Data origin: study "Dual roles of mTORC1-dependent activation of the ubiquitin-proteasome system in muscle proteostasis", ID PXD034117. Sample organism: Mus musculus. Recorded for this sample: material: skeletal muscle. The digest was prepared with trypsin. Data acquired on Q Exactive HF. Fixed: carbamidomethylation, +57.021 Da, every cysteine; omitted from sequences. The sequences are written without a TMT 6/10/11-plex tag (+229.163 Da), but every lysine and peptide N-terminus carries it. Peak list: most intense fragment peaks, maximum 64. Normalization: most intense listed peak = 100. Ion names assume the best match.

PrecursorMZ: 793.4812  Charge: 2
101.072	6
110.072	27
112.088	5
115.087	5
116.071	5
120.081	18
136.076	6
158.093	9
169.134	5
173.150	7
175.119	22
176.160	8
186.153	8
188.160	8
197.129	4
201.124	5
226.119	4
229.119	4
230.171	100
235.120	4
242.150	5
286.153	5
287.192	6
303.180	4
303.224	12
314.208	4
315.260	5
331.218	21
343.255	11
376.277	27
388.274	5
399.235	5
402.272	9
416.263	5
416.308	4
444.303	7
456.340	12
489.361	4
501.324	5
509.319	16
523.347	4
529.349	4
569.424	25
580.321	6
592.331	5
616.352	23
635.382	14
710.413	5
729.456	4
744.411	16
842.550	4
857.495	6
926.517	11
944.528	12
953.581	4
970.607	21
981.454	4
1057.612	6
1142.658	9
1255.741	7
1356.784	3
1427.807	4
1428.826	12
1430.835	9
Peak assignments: y1 at 175.12; y3 at 303.18; y4 at 416.26; y5 at 529.35; y8 at 842.55; y9 at 970.61; y11 at 1142.66; y12 at 1255.74; b1 at 331.22; b2 at 444.30; b3 at 501.32; b4 at 616.35; b5 at 744.41; b6 at 857.50; b7 at 944.53; b8 at 1057.61; y1-NH3 at 158.09; y3-NH3 at 286.15; y4-NH3 at 399.24; y9-NH3 at 953.58; b7-H2O at 926.52; a1 at 303.22; a2 at 416.31; LGA internal at 242.15; LSL internal at 314.21; Imm-Q at 101.07; Imm-R-NH3 at 112.09; intact tag at 230.17
Top hit: TLGDQLSLLLGAR
Confidence in the match: almost certain
Precursor error: +4.8 ppm; Share of listed intensity explained: 53%; Bonds covered: 11 of 12; Protein match: C-type mannose receptor 2 (Mrc2, Q64449); Measured neutral mass: 1584.948 Da; Order taken from the database: G11-A12